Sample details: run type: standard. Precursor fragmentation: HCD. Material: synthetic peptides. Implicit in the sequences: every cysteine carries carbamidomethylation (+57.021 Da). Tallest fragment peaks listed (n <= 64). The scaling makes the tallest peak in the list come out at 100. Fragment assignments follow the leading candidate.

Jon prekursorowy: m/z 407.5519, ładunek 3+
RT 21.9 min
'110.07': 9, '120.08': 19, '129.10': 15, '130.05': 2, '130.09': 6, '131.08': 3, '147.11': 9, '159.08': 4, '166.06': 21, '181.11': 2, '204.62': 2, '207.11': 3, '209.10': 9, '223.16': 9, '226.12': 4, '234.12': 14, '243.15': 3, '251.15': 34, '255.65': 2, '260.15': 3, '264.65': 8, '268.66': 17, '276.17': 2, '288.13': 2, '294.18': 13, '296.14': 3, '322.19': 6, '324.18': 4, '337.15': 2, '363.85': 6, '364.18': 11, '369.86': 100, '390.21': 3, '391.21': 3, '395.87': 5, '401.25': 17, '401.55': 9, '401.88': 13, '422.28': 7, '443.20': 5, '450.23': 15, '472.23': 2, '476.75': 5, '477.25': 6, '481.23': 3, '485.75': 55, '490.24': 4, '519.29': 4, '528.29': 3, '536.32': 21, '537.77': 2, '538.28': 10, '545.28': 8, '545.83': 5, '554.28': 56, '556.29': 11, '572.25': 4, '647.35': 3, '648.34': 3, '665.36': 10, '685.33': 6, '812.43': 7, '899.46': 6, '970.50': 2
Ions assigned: imm(H) = 110.07, imm(F) = 120.08, y1-H2O = 129.10, y1-NH3 = 130.09, internal-AS-CO = 131.08, y1 = 147.11, internal-AS = 159.08, internal-HA-CO = 181.11, internal-HA = 209.10, a2 = 223.16, internal-NK = 243.15, b2 = 251.15, y4-NH3^2 = 260.15, y4^2 = 268.66, y2-H2O = 276.17, y2 = 294.18, internal-HAS = 296.14, b3 = 322.19, y5-H2O^2 = 324.18, y9^3 = 369.86, internal-NKF = 390.21, b4-H2O = 391.21, parent-H2O^3 = 401.55, parent-NH3^3 = 401.88, y3 = 422.28, internal-HASF = 443.20, y7^2 = 450.23, y8-H2O^2 = 476.75, y8-NH3^2 = 477.25, y8^2 = 485.75, y4-NH3 = 519.29, a5 = 528.29, y4 = 536.32, b9^2 = 537.77, b5-H2O = 538.28, y9-H2O^2 = 545.28, y9^2 = 554.28, b5 = 556.29, y5-H2O = 647.35, y5-NH3 = 648.34, y5 = 665.36, b6 = 685.33, y6 = 812.43, y7 = 899.46, y8 = 970.50
Rank 1: IHASFENKFK
Probability correct: 0.99
Error: -0.9 ppm
Backbone bonds with an ion: 9 of 9
Order not fixed by the main ion series: none